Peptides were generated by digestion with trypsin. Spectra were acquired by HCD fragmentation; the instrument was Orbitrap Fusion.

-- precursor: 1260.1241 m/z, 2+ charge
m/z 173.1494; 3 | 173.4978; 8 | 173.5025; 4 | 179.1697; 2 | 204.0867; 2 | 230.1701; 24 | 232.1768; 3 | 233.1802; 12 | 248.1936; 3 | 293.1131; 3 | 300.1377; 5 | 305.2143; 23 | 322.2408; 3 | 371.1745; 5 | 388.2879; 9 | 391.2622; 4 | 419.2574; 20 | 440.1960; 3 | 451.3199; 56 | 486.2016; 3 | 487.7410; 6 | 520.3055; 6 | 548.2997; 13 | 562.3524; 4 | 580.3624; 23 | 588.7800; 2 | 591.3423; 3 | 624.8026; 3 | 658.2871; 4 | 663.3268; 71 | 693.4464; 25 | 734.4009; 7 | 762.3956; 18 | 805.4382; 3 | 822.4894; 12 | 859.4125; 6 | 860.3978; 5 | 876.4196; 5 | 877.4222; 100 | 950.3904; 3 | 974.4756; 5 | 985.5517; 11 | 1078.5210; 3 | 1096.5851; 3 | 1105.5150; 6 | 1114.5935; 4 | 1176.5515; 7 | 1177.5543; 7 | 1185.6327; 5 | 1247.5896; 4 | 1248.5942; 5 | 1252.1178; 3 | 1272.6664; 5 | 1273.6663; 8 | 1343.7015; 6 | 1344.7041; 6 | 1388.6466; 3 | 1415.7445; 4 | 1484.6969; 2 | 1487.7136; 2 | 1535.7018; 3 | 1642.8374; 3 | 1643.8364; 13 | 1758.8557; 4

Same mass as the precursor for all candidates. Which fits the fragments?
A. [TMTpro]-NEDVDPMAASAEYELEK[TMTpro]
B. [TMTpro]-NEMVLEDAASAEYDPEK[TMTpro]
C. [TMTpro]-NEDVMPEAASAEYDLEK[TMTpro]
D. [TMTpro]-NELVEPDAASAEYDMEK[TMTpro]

It's A: [TMTpro]-NEDVDPMAASAEYELEK[TMTpro]. In terms of matched b and y ions, the counts are 19 for A, 4 for B, 7 for C and 4 for D.

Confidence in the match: firm
Assignments: 451.3199 y1, 580.3624 y2, 693.4464 y3, 822.4894 y4, 985.5517 y5, 1114.5935 y6, 1185.6327 y7, 1272.6664 y8, 1343.7015 y9, 1642.8374 y12, 419.2574 b1, 548.2997 b2, 663.3268 b3, 762.3956 b4, 877.4222 b5, 974.4756 b6, 1105.5150 b7, 1176.5515 b8, 1247.5896 b9, 562.3524 y2-H2O, 1096.5851 y6-H2O, 859.4125 b5-H2O, 860.3978 b5-NH3, 391.2622 a1, 520.3055 a2, 734.4009 a4, 293.1131 int EY, 300.1377 int PMA, 371.1745 int PMAA, 305.2143 tag ion, 1177.5543 b8 13C, 1248.5942 b9 13C, 1273.6663 y8 13C, 1344.7041 y9 13C